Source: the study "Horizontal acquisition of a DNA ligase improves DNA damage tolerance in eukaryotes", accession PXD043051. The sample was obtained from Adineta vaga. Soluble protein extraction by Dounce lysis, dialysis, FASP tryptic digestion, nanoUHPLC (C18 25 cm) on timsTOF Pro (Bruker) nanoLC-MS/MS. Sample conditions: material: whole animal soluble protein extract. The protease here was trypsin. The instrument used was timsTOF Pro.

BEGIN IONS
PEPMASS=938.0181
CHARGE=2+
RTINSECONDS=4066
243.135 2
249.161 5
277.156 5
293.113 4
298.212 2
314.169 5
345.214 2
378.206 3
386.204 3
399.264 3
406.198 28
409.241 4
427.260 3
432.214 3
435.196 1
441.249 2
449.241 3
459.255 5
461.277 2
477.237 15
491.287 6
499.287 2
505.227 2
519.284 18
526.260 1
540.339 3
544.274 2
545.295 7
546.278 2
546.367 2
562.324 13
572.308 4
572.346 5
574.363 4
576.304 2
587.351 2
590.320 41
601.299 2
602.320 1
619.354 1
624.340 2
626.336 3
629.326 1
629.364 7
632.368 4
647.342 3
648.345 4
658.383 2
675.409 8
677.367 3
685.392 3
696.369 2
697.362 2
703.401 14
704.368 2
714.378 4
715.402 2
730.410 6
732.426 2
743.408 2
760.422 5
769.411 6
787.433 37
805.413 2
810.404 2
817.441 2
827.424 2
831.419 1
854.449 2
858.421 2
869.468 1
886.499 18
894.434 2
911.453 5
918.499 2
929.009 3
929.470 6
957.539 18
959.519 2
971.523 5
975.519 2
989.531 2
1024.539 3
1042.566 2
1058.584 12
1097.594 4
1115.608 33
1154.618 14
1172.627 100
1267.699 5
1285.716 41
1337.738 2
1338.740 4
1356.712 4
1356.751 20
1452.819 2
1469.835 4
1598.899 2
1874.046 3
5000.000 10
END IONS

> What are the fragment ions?
ion	m/z
internal EL	243.135
a2	249.161
b2	277.156
internal YE	293.113
internal LAI	298.212
internal ELA	314.169
y3	345.214
a3	378.206
internal TGIN	386.204
b3	406.198
y4-H2O	441.249
y4	459.255
internal YELA	477.237
a4	491.287
b4	519.284
a5	562.324
b5-H2O	572.308
y5	572.346
b5	590.320
y6	629.364
a6	675.409
b6-H2O	685.392
b6	703.401
y7	730.410
a7	732.426
b7	760.422
y8	787.433
b8	817.441
y9-NH3	869.468
y9	886.499
b9	918.499
precursor-H2O^2	929.009
y10	957.539
b10-H2O	971.523
b10	989.531
y11	1058.584
y12-H2O	1097.594
y12	1115.608
y13-H2O	1154.618
y13	1172.627
y14-H2O	1267.699
y14	1285.716
y15-H2O	1338.740
y15	1356.751
y16-NH3	1452.819
y16	1469.835

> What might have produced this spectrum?
#1 LYELAIGGTAVGTGINTPK (prob. 0.99)